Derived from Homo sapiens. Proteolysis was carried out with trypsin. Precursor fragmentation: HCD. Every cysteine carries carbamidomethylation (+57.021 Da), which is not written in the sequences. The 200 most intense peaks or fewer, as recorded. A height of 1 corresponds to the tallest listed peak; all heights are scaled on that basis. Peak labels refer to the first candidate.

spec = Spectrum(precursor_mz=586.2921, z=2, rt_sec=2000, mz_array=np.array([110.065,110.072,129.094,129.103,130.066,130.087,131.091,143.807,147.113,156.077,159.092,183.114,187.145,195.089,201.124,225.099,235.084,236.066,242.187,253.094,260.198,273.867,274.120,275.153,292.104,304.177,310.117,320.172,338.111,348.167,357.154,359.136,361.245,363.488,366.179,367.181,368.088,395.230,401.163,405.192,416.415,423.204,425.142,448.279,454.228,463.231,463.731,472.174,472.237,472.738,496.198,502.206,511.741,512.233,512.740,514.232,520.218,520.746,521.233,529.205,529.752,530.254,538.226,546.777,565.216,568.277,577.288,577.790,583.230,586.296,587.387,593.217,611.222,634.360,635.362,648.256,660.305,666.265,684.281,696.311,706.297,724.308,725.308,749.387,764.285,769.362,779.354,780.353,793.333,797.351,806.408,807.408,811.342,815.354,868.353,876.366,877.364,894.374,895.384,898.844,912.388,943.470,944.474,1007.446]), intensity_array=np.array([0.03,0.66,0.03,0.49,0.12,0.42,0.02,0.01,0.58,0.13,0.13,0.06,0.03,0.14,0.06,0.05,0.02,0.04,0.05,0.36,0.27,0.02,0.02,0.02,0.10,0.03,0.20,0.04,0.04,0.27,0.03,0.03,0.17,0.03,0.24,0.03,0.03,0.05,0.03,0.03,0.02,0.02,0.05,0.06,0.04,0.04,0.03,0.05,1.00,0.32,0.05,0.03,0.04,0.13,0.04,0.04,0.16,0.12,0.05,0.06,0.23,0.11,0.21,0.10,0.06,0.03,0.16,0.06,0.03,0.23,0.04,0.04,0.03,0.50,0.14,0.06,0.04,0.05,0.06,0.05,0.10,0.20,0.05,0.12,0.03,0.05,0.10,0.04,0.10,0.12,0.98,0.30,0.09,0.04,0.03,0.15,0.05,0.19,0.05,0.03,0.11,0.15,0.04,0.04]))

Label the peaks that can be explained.
- 147.113: y1 +K
- 260.198: y2 +L
- 361.245: y3 +T
- 448.279: y4 +S
- 634.360: y5 +W
- 749.387: y6 +D
- 806.408: y7 +G
- 943.470: y8 +H
- 472.237: y8++
- 529.752: y9++ +D
- 366.179: b3 +LDH
- 423.204: b4 +G
- 538.226: b5 +D
- 724.308: b6 +W
- 811.342: b7 +S
- 912.388: b8 +T
- 129.103: y1-H2O
- 130.087: y1-NH3
- 242.187: y2-H2O
- 463.231: y8-H2O++
- 520.746: y9-H2O++
- 521.233: y9-NH3++
- 348.167: b3-H2O
- 405.192: b4-H2O
- 520.218: b5-H2O
- 706.297: b6-H2O
- 793.333: b7-H2O
- 894.374: b8-H2O
- 201.124: a2
- 696.311: a6
- 577.288: parent-H2O++
- 586.296: parent++
- 195.089: internal-HG
- 225.099: internal-DH-CO
- 253.094: internal-DH
- 274.120: internal-WS
- 310.117: internal-DHG
- 359.136: internal-GDW
- 425.142: internal-DHGD
- 496.198: internal-HGDW
- 110.072: Imm-H
- 159.092: Imm-W
- 131.091: y1-NH3 iso1
- 367.181: b3 iso1
- 463.731: y8-H2O++ iso1
- 472.738: y8++ iso1
- 530.254: y9++ iso1
- 577.790: parent-H2O++ iso1
- 635.362: y5 iso1
- 725.308: b6 iso1
- 807.408: y7 iso1
- 895.384: b8-H2O iso1
- 944.474: y8 iso1

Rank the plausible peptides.
1. LDHGDWSTLK (0.99)

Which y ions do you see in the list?
y1, y2, y3, y4, y5, y6, y7, y8 and y9.

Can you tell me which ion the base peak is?
m/z 472.237 is due to y8++, that is, the last 8 residues (HGDWSTLK), charge 2+.